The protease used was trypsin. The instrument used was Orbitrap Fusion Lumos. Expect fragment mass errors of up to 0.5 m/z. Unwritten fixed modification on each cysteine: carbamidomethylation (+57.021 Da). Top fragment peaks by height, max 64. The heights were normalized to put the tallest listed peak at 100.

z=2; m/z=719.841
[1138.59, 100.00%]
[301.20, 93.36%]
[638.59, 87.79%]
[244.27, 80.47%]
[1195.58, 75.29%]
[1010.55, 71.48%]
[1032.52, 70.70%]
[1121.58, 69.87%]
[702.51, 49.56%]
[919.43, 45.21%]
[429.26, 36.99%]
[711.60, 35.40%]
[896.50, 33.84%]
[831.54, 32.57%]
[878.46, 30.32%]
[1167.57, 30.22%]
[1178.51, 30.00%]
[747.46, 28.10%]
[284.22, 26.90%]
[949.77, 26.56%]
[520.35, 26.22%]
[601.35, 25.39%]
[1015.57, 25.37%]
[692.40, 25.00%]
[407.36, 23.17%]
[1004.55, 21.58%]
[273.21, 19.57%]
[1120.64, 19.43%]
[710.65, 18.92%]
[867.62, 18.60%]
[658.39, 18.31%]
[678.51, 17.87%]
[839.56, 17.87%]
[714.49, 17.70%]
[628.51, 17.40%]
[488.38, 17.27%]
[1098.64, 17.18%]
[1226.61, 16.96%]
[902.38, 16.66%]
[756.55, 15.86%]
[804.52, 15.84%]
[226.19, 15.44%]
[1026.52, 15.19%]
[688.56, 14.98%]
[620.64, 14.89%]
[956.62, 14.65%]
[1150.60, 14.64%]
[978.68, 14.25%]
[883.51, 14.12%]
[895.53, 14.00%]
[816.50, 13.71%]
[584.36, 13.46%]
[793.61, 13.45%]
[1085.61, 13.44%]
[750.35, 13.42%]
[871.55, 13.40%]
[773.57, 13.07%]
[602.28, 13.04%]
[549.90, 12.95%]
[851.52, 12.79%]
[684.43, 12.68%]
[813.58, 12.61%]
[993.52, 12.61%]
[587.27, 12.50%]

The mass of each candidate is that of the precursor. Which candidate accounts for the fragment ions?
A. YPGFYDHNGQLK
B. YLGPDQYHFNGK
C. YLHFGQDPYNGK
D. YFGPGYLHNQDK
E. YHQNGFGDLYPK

The answer is E, YHQNGFGDLYPK. b and y ions matched in the spectrum: 4 for A, 3 for B, 3 for C, 1 for D and 16 for E.

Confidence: firm, 99%
Labelled peaks:
mz,ion
226.19,y2-H2O
244.27,y2
273.21,a2
301.20,b2
407.36,y3
429.26,b3
520.35,y4
638.59,y11²⁺
692.40,y6
747.46,b6
804.52,b7
839.56,y7
896.50,y8
902.38,b8-NH3
919.43,b8
993.52,y9-NH3
1004.55,a9
1010.55,y9
1015.57,b9-NH3
1032.52,b9
1120.64,y10-H2O
1121.58,y10-NH3
1138.59,y10
1178.51,b10-NH3
1195.58,b10